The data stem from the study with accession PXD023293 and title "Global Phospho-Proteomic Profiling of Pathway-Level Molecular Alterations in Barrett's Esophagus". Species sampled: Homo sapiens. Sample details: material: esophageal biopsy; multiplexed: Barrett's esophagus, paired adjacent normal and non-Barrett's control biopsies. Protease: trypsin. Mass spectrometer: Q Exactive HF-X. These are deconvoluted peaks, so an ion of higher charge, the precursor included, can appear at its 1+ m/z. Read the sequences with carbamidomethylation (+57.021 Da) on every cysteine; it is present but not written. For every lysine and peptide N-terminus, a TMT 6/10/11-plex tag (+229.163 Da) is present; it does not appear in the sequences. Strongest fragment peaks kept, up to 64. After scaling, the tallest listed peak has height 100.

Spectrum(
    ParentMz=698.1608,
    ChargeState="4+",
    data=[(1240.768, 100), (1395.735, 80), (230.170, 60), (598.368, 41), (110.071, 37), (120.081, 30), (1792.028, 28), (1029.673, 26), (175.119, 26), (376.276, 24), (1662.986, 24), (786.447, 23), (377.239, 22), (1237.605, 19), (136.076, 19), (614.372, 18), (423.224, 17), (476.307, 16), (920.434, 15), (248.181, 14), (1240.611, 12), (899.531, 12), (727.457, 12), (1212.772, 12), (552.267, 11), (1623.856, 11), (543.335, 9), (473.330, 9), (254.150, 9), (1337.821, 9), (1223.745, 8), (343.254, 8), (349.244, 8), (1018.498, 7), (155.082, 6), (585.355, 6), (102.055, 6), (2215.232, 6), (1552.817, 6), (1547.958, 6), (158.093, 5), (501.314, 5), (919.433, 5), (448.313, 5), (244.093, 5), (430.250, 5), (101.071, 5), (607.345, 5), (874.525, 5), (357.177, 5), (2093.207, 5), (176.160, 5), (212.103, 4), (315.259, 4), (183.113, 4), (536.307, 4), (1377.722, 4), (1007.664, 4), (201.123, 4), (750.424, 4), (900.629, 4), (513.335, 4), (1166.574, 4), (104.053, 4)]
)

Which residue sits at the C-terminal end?
Arginine (R).

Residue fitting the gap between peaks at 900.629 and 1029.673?
The residue matching the gap of 129.044 is glutamate (E), residue mass 129.043.

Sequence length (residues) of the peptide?
22 amino acid residues.

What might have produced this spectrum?
LLSKEPNPPIDEVISTPGVVAR
ID confidence: secure, 99%
Runners-up: none

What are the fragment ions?
- 175.119: y1
- 501.314: y5
- 598.368: y6
- 786.447: y8
- 899.531: y9
- 343.254: b1
- 900.629: b4
- 1029.673: b5
- 1240.768: b7
- 1337.821: b8
- 1547.958: b10
- 1662.986: b11
- 1792.028: b12
- 158.093: y1-NH3
- 1223.745: b7-NH3
- 315.259: a1
- 1212.772: a7
- 254.150: int(PGV)
- 423.224: int(PPID)
- 552.267: int(PPIDE)
- 102.055: Imm-E
- 230.170: tag ion

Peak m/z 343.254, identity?
The peak at m/z 343.254 is the ion b1, which here means the first residue (L), charge 1+.